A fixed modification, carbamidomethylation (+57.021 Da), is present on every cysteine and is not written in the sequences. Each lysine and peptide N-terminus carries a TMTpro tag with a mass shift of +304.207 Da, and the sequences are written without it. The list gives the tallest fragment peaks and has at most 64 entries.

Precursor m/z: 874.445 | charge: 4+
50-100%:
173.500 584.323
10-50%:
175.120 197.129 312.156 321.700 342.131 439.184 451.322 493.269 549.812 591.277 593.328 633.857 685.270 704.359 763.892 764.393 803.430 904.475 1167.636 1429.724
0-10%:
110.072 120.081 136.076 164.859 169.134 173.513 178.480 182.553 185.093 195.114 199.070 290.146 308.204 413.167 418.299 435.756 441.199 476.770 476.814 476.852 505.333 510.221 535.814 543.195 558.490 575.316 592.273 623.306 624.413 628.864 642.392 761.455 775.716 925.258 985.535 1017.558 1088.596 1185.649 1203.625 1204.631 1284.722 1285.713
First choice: ISHLDDLSVPVDEEDPPEDALTVLTAEDR (99%)
PTMs: only the fixed ones; Chemical formula: C144[13C]7H241N35[15N]2O57; Calculated monoisotopic mass: 3493.7273 Da; Share of listed intensity explained: 66%; Taxon: Mus musculus; Order not fixed by the main ion series: L4-D5, P10-D15, P17-E18, T25-E27
Matched peaks: Imm-H at 110.072, internal VP-CO at 169.134, y1 at 175.120, internal PP at 195.114, internal VP at 197.129, y2 at 290.146, internal PVD at 312.156, b3 2+ at 321.700, internal EDP at 342.131, internal PEDA at 413.167, b1 at 418.299, b5 2+ at 435.756, internal EDPP at 439.184, internal PVDE at 441.199, b6 2+ at 493.269, b2 at 505.333, internal PPEDA at 510.221, b7 2+ at 549.812, b8-H2O 2+ at 584.323, y5 at 591.277, b8 2+ at 593.328, internal PPEDAL at 623.306, b9-H2O 2+ at 633.857, b3 at 642.392, internal PVDEED at 685.270, y6 at 704.359, y14 2+ at 763.892, y7 at 803.430, y8 at 904.475, b6 at 985.535, y9 at 1017.558, y10 at 1088.596, b8-H2O at 1167.636, b8 at 1185.649, y11 at 1203.625, y11 iso1 at 1204.631, b9 at 1284.722, y13 at 1429.724

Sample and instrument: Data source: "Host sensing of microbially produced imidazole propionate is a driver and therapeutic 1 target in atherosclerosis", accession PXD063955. The material is from Mus musculus. The enzyme used for digestion was trypsin. Peptides were fragmented with HCD and the spectra were recorded on Orbitrap Fusion.